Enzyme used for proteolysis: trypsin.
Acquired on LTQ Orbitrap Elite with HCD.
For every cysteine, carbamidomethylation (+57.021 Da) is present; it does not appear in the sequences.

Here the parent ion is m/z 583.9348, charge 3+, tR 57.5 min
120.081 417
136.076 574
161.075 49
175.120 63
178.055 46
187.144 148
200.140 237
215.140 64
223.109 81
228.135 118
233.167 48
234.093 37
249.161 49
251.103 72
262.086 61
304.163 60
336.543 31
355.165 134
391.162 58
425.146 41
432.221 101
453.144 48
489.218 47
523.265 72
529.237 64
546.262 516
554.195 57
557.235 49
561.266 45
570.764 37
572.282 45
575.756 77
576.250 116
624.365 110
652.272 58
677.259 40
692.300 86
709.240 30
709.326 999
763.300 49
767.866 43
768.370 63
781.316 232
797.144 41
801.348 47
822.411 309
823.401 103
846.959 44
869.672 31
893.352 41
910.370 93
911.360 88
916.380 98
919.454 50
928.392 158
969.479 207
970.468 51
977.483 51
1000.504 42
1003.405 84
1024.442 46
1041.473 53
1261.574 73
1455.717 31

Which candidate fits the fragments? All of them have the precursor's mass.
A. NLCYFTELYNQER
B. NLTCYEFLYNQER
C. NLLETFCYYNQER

B = NLTCYEFLYNQER. The matched b and y ions number 10 for A, 15 for B and 8 for C.

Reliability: 0.99
Fragment assignments: 120.081 immonium F, 136.076 immonium Y, 175.120 y1, 187.144 int. LT-CO, 200.140 a2, 215.140 int. LT, 228.135 b2, 234.093 int. TC-CO, 262.086 int. TC, 304.163 y2, 355.165 y5^2, 425.146 int. TCY, 432.221 y3, 453.144 int. CYE, 489.218 b4, 529.237 y4-NH3, 546.262 y4, 554.195 int. TCYE, 652.272 b5, 692.300 y5-NH3, 709.326 y5, 763.300 b6-H2O, 781.316 b6, 822.411 y6, 910.370 b7-H2O, 911.360 b7-NH3, 928.392 b7, 969.479 y7, 1024.442 b8-NH3, 1041.473 b8, 1261.574 y9